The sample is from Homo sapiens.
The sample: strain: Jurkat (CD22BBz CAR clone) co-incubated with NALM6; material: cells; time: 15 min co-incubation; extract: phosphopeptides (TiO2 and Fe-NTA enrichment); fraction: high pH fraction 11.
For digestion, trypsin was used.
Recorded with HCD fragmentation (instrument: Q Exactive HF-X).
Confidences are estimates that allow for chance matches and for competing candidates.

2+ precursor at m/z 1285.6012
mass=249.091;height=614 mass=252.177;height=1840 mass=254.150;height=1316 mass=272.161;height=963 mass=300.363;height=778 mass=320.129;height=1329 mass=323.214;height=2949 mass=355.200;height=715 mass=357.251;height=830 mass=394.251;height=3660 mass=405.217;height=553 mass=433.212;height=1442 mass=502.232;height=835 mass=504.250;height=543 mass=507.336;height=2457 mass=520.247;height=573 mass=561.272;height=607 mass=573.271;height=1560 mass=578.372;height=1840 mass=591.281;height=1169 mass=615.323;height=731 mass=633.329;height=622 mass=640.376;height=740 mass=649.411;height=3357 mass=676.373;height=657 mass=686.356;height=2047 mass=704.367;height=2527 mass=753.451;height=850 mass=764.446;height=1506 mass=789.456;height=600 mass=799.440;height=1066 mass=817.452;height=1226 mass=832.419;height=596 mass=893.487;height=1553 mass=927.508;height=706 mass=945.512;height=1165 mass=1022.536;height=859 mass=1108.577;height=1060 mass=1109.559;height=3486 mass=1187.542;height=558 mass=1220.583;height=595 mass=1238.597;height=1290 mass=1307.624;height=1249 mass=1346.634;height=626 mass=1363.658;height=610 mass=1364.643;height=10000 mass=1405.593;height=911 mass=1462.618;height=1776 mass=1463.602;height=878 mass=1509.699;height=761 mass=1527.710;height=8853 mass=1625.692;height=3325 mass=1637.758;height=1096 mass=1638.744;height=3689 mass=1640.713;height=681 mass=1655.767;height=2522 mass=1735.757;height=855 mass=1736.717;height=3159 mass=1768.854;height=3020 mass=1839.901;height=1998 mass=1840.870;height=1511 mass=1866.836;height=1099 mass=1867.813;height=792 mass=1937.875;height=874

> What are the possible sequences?
LSAITM[Oxidation]ALQYGS[Phospho]ESEEDAALAAAR[Label:13C(6)]
Chance of being right: 99%

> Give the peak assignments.
252.177 [y2+] | 323.214 [y3+] | 394.251 [y4+] | 507.336 [y5+] | 578.372 [y6+] | 649.411 [y7+] | 764.446 [y8+] | 893.487 [y9+] | 1022.536 [y10+] | 1109.559 [y11+] | 1238.597 [y12+] | 1405.593 [y13+] | 1462.618 [y14+] | 1625.692 [y15+] | 1866.836 [y17+] | 1937.875 [y18+] | 272.161 [b3+] | 633.329 [b6+] | 704.367 [b7+] | 817.452 [b8+] | 945.512 [b9+] | 1108.577 [b10+] | 1220.583 [y12-H2O+] | 1307.624 [y13-H3PO4+] | 1364.643 [y14-H3PO4+] | 1527.710 [y15-H3PO4+] | 1655.767 [y16-H3PO4+] | 1736.717 [y16-NH3+] | 1768.854 [y17-H3PO4+] | 1839.901 [y18-H3PO4+] | 254.150 [b3-H2O+] | 615.323 [b6-H2O+] | 686.356 [b7-H2O+] | 753.451 [b8-CH4SO+] | 799.440 [b8-H2O+] | 927.508 [b9-H2O+] | 1363.658 [b13-H3PO4+] | 676.373 [a7+] | 789.456 [a8+] | 249.091 [int. TM[Oxidation]] | 320.129 [int. TM[Oxidation]A] | 405.217 [int. LQY] | 433.212 [int. AITM[Oxidation]]

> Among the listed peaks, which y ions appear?
y2, y3, y4, y5, y6, y7, y8, y9, y10, y11, y12, y13, y14, y15, y17 and y18.

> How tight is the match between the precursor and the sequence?
m/z (calc) = 1285.5930; error = +6.4 ppm.

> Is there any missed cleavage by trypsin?
Missed sites: 0.